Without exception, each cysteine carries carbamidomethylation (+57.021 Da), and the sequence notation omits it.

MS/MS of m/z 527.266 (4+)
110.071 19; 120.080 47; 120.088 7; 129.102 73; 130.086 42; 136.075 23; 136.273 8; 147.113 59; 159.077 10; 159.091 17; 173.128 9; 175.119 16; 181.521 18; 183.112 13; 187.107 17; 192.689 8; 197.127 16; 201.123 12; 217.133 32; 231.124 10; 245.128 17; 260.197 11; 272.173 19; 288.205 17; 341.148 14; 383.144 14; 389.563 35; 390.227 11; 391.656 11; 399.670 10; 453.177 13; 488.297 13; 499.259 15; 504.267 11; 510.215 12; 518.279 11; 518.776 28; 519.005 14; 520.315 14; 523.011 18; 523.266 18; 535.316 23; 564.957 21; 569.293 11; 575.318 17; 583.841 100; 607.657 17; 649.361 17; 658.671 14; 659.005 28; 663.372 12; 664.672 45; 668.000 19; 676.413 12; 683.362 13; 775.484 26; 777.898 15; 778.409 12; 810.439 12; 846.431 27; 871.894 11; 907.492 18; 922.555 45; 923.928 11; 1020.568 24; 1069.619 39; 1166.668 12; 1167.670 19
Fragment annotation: 110.071 is immonium H, 120.080 is immonium F, 129.102 is y1-H2O, 130.086 is y1-NH3, 136.075 is immonium Y, 147.113 is y1, 159.077 is GT internal, 217.133 is PF-CO internal, 245.128 is PF internal, 260.197 is y2, 383.144 is b7-NH3++, 389.563 is y9+++, 391.656 is b7++, 510.215 is b10-H2O++, 520.315 is y4, 523.011 is parent-NH3++++, 523.266 is parent-NH3++++ M+1, 535.316 is y8++, 583.841 is y9++, 664.672 is y17+++, 676.413 is y5, 775.484 is y6, 777.898 is y13++, 846.431 is y14++, 922.555 is y7, 923.928 is b16++, 1069.619 is y8, 1166.668 is y9
Peptide: NGDKHDDGTPFFVRPYIK
Confidence: very high, 99%
Modifications: none; Molecular formula: C96H140N26O28; Calculated mass: 2105.0330 Da; Intensity explained: 58%; Backbone bonds with an ion: 12 of 17; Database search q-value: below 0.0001; Protein: Doublecortin domain-containing protein (TGME49_256030, A0A125YHL5); Measured neutral mass: 2105.035 Da; Order not fixed by the main ion series: G2-K4, G8-T9, P15-Y16

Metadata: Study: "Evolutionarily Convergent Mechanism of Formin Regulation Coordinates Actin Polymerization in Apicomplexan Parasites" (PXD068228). Sampled organism(s): Toxoplasma gondii ME49. Recorded for this sample: strain: ME49; extract: in-gel tryptic digest. Enzyme: trypsin. Instrument for these spectra: Orbitrap Eclipse.